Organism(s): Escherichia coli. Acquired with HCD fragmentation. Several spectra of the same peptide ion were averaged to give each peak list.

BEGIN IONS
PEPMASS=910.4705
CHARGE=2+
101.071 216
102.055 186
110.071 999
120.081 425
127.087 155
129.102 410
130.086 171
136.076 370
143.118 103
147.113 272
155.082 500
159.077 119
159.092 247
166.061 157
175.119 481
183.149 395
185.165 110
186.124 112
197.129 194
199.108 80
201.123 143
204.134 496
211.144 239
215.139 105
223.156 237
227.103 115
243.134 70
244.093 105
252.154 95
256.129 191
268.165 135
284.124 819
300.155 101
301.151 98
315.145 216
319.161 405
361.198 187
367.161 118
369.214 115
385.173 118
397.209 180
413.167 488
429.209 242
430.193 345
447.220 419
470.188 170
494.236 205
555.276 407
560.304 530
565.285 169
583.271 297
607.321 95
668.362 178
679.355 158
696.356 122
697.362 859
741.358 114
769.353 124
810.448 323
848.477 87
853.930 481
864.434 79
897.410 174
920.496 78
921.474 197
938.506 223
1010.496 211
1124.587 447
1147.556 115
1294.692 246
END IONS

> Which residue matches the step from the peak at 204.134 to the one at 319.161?
The step is 115.027; aspartate (D) has residue mass 115.027 and matches it.

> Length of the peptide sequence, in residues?
Peptide length = 16 residues.

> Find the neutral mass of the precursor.
First m/z − 1.00728, then × 2: 1818.926 Da.

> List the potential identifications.
LPGEEGLWQIHLQDGK
Match confidence: secure, 99%

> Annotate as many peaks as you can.
101.071 = immonium Q; 102.055 = immonium E; 110.071 = immonium H; 127.087 = internal PG-CO; 129.102 = y1-H2O; 130.086 = y1-NH3; 147.113 = y1; 155.082 = internal PG; 159.092 = immonium W; 183.149 = a2; 186.124 = y2-H2O; 204.134 = y2; 211.144 = b2; 244.093 = internal QD; 268.165 = b3; 284.124 = internal PGE; 300.155 = internal EGL; 301.151 = y3-H2O; 315.145 = internal WQ; 319.161 = y3; 369.214 = a4; 397.209 = b4; 413.167 = internal PGEE; 429.209 = y4-H2O; 430.193 = y4-NH3; 447.220 = y4; 470.188 = internal PGEEG; 494.236 = internal HLQD; 555.276 = a6; 560.304 = y5; 565.285 = internal WQIH; 583.271 = b6; 668.362 = a7; 679.355 = y6-H2O; 696.356 = b7; 697.362 = y6; 810.448 = y7; 853.930 = y15++; 920.496 = y8-H2O; 921.474 = y8-NH3; 938.506 = y8; 1010.496 = b9; 1124.587 = y9; 1294.692 = y11

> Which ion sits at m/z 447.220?
m/z: 447.220 | Ion: y4 | Description: the last 4 residues (QDGK), charge 1+

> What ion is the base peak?
The peak at m/z 110.071 is immonium H: the immonium ion of histidine.